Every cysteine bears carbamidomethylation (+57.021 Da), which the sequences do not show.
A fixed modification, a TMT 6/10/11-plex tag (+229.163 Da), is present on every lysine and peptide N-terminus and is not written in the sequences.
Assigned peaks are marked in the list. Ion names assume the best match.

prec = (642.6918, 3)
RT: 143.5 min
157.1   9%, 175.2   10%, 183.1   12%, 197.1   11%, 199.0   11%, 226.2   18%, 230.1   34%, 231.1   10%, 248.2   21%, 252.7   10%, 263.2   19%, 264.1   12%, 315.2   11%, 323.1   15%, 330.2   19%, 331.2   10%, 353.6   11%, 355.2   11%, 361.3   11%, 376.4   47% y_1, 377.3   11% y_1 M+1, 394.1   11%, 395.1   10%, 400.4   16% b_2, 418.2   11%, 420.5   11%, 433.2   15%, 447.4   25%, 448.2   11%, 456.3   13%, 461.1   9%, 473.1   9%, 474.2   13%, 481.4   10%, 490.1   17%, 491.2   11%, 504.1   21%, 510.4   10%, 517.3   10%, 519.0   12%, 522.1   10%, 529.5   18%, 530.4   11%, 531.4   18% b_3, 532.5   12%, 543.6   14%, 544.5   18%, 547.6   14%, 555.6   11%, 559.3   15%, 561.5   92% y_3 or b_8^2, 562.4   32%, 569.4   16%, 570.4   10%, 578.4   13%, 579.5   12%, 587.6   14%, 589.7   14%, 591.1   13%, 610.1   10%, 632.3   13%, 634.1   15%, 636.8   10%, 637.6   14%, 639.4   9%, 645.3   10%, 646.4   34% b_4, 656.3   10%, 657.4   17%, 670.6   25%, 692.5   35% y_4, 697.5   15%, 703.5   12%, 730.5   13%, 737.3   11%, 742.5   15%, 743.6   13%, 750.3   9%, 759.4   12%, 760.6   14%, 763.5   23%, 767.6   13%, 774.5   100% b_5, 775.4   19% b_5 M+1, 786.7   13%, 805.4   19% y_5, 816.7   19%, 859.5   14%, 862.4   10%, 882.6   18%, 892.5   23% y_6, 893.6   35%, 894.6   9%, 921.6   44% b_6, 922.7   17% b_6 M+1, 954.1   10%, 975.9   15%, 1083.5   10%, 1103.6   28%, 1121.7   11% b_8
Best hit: GIMDQFISLMGQK (confidence 0.99)
Elemental formula: C80[13C]8H146N18[15N]2O23S2; Calculated mass: 1925.0520 Da; Error: +0.8 ppm; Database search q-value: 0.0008; Source protein: Galactokinase (GALK1, P51570); Location: 183-195; Protein's organism: Homo sapiens; Neutral mass: 1925.054 Da; Peptide ends: one end was not made by the enzyme; Order taken from the database: G1-I2, M10-Q12

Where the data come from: The sample comes from Homo sapiens. The digesting enzyme was trypsin. Fragmentation by HCD; spectra measured on Orbitrap Fusion. Fragments were measured at unit resolution, so match them within 0.5 m/z.